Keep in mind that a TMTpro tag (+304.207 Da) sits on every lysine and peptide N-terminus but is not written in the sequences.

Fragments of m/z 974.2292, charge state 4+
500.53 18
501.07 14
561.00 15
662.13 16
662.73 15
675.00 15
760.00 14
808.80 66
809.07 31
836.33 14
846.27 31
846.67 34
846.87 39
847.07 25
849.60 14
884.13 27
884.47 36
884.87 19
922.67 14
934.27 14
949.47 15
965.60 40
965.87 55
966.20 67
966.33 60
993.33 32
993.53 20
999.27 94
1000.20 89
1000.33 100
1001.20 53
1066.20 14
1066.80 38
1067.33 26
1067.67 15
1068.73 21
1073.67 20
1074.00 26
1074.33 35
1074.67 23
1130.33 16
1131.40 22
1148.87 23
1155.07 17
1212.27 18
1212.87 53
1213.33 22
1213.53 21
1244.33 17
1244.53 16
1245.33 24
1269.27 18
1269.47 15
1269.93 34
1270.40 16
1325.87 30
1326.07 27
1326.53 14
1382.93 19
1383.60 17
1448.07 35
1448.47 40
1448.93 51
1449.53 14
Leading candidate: ADN(+0.98)NFN(+0.98)KEQQNAFYEILNMPNLNEEQR (very low); ADNN(+0.98)FN(+0.98)KEQQNAFYEILNMPNLNEEQR (very low); ADN(+0.98)N(+0.98)FNKEQQNAFYEILNMPNLNEEQR (very low); ADNNFN(+0.98)KEQ(+0.98)QNAFYEILNMPNLNEEQR (very low)
The fragments leave the site open.
Precursor neutral mass: 3892.888 Da
Fragment ions for the leading candidate: 500.53 [y8²⁺] | 836.33 [b9²⁺] | 993.33 [b12²⁺] | 999.27 [y8] | 1066.80 [b13²⁺] | 1130.33 [y9] | 1212.87 [b15²⁺] | 1244.33 [y10] | 1269.27 [b16²⁺] | 1325.87 [b17²⁺] | 1382.93 [b18²⁺] | 1448.47 [b19²⁺]

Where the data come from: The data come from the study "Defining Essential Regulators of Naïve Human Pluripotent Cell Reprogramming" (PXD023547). The specimen is from Homo sapiens. Sample conditions: material: pluripotent stem cell chromatin; extract: anti-PCGF3+5 chromatin immunoprecipitation (RIME). The peptides come from proteins digested with trypsin. Fragmentation by CID; spectra measured on Orbitrap Fusion Lumos. Expect fragment mass errors of up to 0.5 m/z.